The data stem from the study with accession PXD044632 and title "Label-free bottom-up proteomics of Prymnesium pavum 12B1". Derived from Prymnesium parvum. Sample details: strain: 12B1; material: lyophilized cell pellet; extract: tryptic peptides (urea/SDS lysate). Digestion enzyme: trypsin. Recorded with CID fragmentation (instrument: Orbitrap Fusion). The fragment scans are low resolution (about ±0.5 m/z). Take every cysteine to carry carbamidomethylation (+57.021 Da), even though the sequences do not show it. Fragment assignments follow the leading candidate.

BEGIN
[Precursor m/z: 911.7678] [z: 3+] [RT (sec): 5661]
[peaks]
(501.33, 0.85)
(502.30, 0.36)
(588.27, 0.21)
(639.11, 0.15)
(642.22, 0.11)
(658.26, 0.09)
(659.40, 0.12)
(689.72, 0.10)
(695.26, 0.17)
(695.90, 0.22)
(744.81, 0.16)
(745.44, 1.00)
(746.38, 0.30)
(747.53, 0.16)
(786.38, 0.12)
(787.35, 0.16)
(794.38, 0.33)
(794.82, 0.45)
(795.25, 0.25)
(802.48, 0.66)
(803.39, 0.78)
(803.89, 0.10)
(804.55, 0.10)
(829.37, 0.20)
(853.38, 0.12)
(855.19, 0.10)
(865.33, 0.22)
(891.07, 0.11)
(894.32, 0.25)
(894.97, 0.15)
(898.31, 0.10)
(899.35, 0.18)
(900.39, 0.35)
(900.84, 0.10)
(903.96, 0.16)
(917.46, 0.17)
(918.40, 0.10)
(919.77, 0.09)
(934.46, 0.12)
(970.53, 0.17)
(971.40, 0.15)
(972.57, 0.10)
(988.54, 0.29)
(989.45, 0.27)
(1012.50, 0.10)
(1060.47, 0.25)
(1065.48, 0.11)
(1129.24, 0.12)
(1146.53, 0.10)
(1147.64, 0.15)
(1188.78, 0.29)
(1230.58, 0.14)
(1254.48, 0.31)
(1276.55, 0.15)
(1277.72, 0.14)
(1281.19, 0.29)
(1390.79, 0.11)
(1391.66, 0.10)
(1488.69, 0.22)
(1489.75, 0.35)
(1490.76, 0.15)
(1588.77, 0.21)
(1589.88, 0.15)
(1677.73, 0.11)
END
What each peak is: 501.33 -> y4, 502.30 -> y4 iso1, 588.27 -> b6, 639.11 -> b13++, 659.40 -> b7, 695.26 -> b14++, 745.44 -> y6, 746.38 -> y6 iso1, 787.35 -> b8, 794.82 -> b16++, 802.48 -> y7, 900.84 -> y18++, 917.46 -> y8, 918.40 -> y8 iso1, 934.46 -> b9, 970.53 -> y9-H2O, 988.54 -> y9, 1146.53 -> y11, 1276.55 -> b13, 1277.72 -> b13 iso1, 1488.69 -> b15
Candidates, best first: {"NMITGAAQM[+15.9949]DGGILVVSAADGPM[+15.9949]PQTR": "75%", "NM[+15.9949]ITGAAQMDGGILVVSAADGPM[+15.9949]PQTR": "25%"}
The fragments leave the site open.
Protein match: Elongation factor Tu (tufA, B7FC96) | Position in protein: 4-30 | Neutral mass: 2732.282 Da